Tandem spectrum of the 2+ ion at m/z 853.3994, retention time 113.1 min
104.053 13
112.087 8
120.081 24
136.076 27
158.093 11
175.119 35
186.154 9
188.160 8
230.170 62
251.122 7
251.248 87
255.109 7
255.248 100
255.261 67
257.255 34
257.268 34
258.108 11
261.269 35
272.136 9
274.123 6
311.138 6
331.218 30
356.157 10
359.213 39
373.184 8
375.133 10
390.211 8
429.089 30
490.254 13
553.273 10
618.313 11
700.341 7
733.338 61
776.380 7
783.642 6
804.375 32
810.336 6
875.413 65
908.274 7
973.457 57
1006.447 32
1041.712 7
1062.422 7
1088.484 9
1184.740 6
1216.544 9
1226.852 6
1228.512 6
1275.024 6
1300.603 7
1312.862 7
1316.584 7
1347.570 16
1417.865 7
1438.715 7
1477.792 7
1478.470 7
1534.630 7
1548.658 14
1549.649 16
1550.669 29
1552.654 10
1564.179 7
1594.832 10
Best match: [TMT6plex]-EMQDAAMFYTNR - 0.99
Modifications: a TMT 6/10/11-plex tag on the N-terminus; Formula: C70[13C]4H113N18[15N]O23S2; Monoisotopic mass: 1704.7803 Da; Matched intensity: 50%; Bonds covered: 10 of 11; Protein match: Adenylyl cyclase-associated protein (A0A3Q2D8C3); Protein's organism: Cyprinodon variegatus
Annotation: 104.053 is immonium M, 112.087 is immonium R-NH3, 120.081 is immonium F, 136.076 is immonium Y, 158.093 is y1-NH3, 175.119 is y1, 230.170 is intact tag, 258.108 is internal DAA, 272.136 is y2-NH3, 274.123 is internal AAM, 311.138 is internal FY, 331.218 is a1, 359.213 is b1, 373.184 is y3-NH3, 375.133 is internal MQD, 390.211 is y3, 490.254 is b2, 553.273 is y4, 618.313 is b3, 700.341 is y5, 733.338 is b4, 776.380 is a5, 804.375 is b5, 875.413 is b6, 973.457 is y8, 1006.447 is b7, 1088.484 is y9, 1216.544 is y10, 1316.584 is b9

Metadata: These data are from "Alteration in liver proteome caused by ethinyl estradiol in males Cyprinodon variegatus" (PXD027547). The sample comes from Cyprinodon variegatus. Conditions of this sample: run type: fraction series; material: liver; sex: male; TMT mix: 5 ethinyl estradiol 100 ng/L pools and 5 solvent control (DMSO) pools; time: 7 days exposure. Digestion: trypsin. The data come from LTQ Orbitrap Elite.